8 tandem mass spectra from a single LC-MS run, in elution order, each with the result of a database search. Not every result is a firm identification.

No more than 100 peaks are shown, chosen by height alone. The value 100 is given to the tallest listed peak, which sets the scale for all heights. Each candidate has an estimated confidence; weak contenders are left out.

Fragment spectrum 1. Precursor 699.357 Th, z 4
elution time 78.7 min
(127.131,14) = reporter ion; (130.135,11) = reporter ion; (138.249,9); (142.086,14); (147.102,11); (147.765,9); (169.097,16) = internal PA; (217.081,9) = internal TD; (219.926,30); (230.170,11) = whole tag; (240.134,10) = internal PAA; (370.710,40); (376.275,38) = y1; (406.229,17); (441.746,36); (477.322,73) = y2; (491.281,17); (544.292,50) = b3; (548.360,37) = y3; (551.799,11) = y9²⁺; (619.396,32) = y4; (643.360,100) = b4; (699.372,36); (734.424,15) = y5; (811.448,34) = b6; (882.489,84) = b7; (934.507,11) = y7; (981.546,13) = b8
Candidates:
  (tmt)-QADVPAAVTDAAATT(ph)PAAEDAATK(tmt), probability 70%
  (tmt)-QADVPAAVTDAAAT(ph)TPAAEDAATK(tmt), probability 15%
  (tmt)-QADVPAAVT(ph)DAAATTPAAEDAATK(tmt), probability 10%
Localization is not certain.

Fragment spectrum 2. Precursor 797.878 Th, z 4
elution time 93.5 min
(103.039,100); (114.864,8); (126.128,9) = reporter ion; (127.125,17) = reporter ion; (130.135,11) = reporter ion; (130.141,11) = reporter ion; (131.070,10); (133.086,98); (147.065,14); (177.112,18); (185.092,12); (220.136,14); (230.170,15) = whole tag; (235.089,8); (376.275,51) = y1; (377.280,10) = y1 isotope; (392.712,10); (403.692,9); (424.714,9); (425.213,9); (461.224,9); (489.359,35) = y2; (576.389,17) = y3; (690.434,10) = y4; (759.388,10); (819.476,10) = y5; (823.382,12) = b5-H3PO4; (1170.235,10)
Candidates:
  (tmt)-DFM(ox)TT(ph)PPC(cam)ITTETISTTM(ox)ENSLK(tmt), probability 55%
  (tmt)-DFM(ox)T(ph)TPPC(cam)ITTETISTTM(ox)ENSLK(tmt), probability 20%
  other, probability 25%
Localization is not certain.

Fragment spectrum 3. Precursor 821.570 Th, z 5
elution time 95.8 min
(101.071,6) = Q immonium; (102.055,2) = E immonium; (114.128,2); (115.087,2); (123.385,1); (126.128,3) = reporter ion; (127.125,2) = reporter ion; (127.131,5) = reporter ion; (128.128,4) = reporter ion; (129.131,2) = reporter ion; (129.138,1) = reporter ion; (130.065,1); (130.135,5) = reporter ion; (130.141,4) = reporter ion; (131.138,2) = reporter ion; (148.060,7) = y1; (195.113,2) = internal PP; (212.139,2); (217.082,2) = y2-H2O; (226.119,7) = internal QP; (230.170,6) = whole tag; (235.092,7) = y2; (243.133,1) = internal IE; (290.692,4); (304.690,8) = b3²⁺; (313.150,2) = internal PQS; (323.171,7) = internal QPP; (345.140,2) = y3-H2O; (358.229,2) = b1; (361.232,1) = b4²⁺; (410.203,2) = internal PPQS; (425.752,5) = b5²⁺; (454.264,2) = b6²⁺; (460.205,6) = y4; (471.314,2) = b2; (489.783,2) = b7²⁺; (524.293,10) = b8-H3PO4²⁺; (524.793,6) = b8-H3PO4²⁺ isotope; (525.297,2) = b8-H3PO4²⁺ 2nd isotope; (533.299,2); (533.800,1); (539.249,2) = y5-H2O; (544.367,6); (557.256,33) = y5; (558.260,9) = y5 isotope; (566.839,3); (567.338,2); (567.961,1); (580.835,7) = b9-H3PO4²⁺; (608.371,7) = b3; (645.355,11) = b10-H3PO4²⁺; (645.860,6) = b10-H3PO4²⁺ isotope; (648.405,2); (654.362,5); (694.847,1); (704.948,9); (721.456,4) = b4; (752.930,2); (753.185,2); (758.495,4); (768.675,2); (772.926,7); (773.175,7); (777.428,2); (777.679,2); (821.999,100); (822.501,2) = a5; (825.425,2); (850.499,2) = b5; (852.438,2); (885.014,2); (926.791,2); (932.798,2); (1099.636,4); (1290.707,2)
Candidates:
  (tmt)-QLHIEGAS(ph)LELSDDDTESK(tmt)TS(ph)DVNDTQPPQSE, probability 15%
  (tmt)-QLHIEGAS(ph)LELSDDDTES(ph)K(tmt)TSDVNDTQPPQSE, probability 15%
  (tmt)-QLHIEGAS(ph)LELS(ph)DDDTESK(tmt)TSDVNDTQPPQSE, probability 10%
  (tmt)-QLHIEGAS(ph)LELSDDDT(ph)ESK(tmt)TSDVNDTQPPQSE, probability 10%
  other, probability 50%
Localization is not certain.

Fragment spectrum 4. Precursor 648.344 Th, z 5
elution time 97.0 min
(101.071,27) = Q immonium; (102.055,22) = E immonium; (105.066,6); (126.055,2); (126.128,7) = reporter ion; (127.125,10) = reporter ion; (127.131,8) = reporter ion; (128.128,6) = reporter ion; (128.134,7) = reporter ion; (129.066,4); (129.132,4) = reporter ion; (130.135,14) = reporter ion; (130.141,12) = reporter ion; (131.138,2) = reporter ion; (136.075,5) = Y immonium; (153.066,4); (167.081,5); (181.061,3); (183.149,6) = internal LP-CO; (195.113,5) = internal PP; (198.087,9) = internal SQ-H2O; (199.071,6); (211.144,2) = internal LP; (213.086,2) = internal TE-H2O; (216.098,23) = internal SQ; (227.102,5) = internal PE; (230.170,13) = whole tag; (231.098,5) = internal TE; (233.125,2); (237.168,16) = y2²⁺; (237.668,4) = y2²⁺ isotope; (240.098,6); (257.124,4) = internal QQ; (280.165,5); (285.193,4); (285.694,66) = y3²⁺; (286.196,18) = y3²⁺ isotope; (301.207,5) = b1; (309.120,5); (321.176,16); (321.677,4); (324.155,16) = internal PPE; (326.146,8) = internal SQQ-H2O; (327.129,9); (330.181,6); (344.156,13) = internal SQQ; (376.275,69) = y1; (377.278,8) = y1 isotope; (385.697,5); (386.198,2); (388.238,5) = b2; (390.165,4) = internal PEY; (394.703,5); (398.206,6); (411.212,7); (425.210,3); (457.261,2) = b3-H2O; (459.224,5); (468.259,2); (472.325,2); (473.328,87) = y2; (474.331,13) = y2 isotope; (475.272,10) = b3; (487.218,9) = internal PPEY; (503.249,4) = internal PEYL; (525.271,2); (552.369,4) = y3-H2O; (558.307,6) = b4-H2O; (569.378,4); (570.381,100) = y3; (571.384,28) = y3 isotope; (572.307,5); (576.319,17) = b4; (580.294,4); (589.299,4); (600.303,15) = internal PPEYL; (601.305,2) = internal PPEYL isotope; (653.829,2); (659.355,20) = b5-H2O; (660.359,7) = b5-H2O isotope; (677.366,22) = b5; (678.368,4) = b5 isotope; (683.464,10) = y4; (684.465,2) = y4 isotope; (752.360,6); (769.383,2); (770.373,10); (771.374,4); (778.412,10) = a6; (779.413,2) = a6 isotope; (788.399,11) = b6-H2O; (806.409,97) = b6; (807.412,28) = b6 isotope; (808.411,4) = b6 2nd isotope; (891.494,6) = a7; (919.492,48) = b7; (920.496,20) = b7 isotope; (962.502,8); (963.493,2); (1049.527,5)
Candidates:
  (tmt)-ASSTTELPPEYLTS(ph)PLSQQSQLPPK(tmt), probability 35%
  (tmt)-ASSTTELPPEYLTSPLSQQS(ph)QLPPK(tmt), probability 30%
  (tmt)-ASSTTELPPEYLTSPLS(ph)QQSQLPPK(tmt), probability 10%
  (tmt)-ASSTTELPPEY(ph)LTSPLSQQSQLPPK(tmt), probability 5%
  other, probability 20%
Localization is not certain.

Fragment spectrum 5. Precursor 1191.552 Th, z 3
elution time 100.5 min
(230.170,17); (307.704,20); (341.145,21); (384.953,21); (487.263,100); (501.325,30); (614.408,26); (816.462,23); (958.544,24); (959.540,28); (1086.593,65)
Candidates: no confident match

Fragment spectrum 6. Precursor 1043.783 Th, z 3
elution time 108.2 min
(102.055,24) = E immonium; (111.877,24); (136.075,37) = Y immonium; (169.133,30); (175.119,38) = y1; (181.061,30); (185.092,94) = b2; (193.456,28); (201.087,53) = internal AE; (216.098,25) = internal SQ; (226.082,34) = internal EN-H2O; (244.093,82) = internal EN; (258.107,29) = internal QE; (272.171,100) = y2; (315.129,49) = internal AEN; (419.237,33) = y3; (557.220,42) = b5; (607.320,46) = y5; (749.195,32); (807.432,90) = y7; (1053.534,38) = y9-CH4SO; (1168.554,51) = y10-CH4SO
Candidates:
  (ac)-AAENEASQESALGAYS(ph)PVDYM(ox)SITSFPR, probability 25%
  (ac)-AAENEASQESALGAYSPVDY(ph)M(ox)SITSFPR, probability 25%
  (ac)-AAENEAS(ph)QESALGAYSPVDYM(ox)SITSFPR, probability 15%
  (ac)-AAENEASQESALGAY(ph)SPVDYM(ox)SITSFPR, probability 15%
  other, probability 20%
Localization is not certain.

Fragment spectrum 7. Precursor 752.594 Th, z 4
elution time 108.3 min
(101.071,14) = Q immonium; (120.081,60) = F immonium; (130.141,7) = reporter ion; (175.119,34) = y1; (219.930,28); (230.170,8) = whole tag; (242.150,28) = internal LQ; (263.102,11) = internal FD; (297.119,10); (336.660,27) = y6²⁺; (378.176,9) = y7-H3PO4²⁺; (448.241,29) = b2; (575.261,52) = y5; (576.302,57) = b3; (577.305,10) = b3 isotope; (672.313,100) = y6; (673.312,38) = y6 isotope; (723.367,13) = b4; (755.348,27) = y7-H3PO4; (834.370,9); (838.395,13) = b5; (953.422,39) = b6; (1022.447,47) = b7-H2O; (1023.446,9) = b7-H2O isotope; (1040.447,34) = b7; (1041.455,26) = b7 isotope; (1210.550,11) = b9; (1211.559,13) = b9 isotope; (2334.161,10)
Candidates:
  (tmt)-SMQFDDSIGVLQANSQGFT(ph)PPGMDR, probability 90%

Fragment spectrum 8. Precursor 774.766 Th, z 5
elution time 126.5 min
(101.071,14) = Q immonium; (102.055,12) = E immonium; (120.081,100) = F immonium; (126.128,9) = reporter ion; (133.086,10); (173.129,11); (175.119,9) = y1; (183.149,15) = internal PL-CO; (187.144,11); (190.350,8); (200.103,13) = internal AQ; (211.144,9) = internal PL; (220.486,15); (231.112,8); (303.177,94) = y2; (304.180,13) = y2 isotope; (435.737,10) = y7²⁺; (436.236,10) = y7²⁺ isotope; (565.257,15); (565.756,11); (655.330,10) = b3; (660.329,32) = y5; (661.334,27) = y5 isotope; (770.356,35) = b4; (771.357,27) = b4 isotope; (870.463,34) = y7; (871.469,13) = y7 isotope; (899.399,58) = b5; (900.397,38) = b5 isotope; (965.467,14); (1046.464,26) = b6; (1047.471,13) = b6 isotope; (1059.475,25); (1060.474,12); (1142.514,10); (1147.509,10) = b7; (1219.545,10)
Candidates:
  (tmt)-YFDDEFTAQSITIT(ph)PPDRYDSLDPLELDQR, probability 25%
  (tmt)-YFDDEFTAQSITITPPDRYDS(ph)LDPLELDQR, probability 20%
  (tmt)-YFDDEFTAQSITITPPDRY(ph)DSLDPLELDQR, probability 15%
  (tmt)-YFDDEFTAQS(ph)ITITPPDRYDSLDPLELDQR, probability 15%
  other, probability 25%
Localization is not certain.

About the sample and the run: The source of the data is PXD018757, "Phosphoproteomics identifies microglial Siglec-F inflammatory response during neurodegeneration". Taxonomy: Mus musculus. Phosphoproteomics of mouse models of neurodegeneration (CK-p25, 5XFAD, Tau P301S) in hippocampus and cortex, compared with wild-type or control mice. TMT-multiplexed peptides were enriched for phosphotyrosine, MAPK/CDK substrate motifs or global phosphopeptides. Conditions of this sample: method: TMT labelled, phosphopeptide enrichment, LC-MS/MS. Digested with trypsin. Fragmented using HCD.